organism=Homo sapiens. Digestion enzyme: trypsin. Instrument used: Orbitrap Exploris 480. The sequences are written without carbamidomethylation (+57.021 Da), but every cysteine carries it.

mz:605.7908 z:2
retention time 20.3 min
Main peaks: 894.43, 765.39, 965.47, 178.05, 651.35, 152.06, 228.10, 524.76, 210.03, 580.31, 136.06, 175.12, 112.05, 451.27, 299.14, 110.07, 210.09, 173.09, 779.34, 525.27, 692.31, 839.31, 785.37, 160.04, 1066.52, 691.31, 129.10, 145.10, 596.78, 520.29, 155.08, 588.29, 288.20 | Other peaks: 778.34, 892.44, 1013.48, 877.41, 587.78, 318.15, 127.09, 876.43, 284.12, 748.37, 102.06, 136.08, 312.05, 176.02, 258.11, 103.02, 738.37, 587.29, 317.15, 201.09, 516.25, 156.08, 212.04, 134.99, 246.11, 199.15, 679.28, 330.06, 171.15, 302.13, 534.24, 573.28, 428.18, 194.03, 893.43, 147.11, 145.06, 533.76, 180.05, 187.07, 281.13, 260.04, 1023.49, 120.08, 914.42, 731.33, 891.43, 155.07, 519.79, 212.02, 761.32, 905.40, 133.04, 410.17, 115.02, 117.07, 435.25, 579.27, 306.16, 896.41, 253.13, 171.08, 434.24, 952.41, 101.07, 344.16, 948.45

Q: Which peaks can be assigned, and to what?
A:
mz,ion
175.12,y1
288.20,y2
451.27,y3
580.31,y4
651.35,y5
765.39,y6
894.43,y7
965.47,y8
1066.52,y9
533.76,y9^2+
145.06,b2
246.11,b3
317.15,b4
434.24,y3-NH3
748.37,y6-NH3
876.43,y7-H2O
877.41,y7-NH3
948.45,y8-NH3
524.76,y9-H2O^2+
228.10,b3-H2O
299.14,b4-H2O
428.18,b5-H2O
117.07,a2
596.78,precursor-H2O^2+
145.10,int(TA-CO)
155.08,int(TA-H2O)
173.09,int(TA)
201.09,int(AE)
284.12,int(TAE-H2O)
302.13,int(TAE)
102.06,immonium E
136.08,immonium Y

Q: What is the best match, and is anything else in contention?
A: GSTAENAEYLR 99%

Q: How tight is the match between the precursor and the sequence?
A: A theoretical m/z of 605.7886 puts the error at +3.7 ppm.

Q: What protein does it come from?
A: Epidermal growth factor receptor (EGFR, P00533), residues 1189 to 1199.